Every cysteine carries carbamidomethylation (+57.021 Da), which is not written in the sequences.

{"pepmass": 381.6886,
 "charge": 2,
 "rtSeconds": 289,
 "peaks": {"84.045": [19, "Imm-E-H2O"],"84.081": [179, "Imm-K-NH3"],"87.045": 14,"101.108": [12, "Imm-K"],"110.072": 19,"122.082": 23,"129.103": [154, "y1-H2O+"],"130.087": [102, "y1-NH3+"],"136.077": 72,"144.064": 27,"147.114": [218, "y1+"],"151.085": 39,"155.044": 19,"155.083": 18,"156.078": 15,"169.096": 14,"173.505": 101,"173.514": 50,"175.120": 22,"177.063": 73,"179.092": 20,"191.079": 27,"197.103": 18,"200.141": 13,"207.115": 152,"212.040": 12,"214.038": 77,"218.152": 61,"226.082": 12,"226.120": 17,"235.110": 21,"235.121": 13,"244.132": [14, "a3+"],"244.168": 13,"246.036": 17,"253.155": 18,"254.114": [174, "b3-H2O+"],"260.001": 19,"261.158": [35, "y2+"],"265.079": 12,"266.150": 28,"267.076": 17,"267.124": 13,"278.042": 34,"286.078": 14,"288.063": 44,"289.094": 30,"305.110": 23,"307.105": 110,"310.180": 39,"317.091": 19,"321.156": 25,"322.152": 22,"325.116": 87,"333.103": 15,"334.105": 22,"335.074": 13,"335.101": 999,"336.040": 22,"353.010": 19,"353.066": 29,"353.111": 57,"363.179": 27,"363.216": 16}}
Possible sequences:
- EAATENK	0.80

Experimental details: Species: Saccharomyces cerevisiae. Sample details: method: nano C18 LC, Orbitrap Fusion DDA, label-free. Proteolysis: trypsin. Fragmentation = HCD.